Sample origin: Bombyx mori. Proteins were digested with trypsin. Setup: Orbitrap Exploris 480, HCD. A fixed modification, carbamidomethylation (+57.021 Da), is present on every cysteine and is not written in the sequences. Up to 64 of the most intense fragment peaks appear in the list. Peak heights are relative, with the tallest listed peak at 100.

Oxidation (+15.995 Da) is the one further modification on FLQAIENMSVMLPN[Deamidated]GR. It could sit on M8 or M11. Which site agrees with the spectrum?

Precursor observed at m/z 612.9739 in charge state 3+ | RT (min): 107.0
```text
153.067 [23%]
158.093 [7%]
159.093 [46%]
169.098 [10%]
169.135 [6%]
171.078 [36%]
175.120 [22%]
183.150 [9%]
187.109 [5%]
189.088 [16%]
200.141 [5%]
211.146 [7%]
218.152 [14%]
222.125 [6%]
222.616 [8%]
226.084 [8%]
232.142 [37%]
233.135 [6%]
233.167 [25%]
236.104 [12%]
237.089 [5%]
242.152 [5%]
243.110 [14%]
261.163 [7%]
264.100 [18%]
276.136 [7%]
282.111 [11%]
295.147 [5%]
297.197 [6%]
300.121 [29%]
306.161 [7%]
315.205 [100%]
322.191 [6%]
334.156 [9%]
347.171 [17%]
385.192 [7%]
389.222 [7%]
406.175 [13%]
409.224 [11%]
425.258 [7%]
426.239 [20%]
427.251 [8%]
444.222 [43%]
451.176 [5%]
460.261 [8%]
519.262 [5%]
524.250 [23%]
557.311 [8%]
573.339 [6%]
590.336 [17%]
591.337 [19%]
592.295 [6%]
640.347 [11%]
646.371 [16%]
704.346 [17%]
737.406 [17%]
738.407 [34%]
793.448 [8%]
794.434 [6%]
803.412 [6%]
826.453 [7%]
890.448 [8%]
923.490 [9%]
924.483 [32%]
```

The answer is M11, corresponding to FLQAIENMSVM[Oxidation]LPN[Deamidated]GR. y6 at 704.346, y7 at 803.412 and y8 at 890.448 will fit M11 but will not fit M8.

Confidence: very strong
Assigned peaks: 444.222 (y4), 232.142 (y2), 233.167 (a2), 175.120 (y1), 704.346 (y6), 347.171 (y3), 640.347 (y6-CH4SO), 460.261 (b4), 890.448 (y8), 222.616 (y4^2), 557.311 (y5), 158.093 (y1-NH3), 389.222 (b3), 261.163 (b2), 826.453 (y8-CH4SO), 803.412 (y7), 573.339 (b5)